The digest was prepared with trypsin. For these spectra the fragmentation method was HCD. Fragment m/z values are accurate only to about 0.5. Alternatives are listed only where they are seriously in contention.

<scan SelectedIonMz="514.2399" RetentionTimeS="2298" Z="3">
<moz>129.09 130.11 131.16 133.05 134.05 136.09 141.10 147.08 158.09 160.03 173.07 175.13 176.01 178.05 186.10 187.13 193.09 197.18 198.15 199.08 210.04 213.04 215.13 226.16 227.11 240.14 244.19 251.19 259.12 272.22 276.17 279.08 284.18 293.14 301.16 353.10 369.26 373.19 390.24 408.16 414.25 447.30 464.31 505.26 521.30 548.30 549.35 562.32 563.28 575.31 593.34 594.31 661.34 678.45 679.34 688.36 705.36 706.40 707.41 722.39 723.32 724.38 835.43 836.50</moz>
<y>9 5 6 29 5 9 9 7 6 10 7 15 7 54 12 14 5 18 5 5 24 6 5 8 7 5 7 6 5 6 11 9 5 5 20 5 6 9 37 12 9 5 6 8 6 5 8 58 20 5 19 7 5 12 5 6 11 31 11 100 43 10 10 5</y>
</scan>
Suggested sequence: [Carbamidomethyl]-KDYELLC[Carbamidomethyl]GDNTR, 75% or KD[Carbamidomethyl]YELLC[Carbamidomethyl]GDNTR, 5%
Peak identities (first sequence): 722.39 (y6); 562.32 (y5); 723.32 (y6 isotope); 390.24 (y3); 706.40 (b5); 301.16 (b2); 563.28 (y5 isotope); 593.34 (b4); 175.13 (y1); 678.45 (y11 2+); 186.10 (b1); 707.41 (b5 isotope); 276.17 (y2); 835.43 (y7); 136.09 (imm. Y); 373.19 (y3-NH3); 505.26 (y4); 594.31 (b4 isotope); 688.36 (b5-H2O); 464.31 (b3); 284.18 (b2-NH3); 836.50 (y7 isotope); 575.31 (b4-H2O); 447.30 (b3-NH3)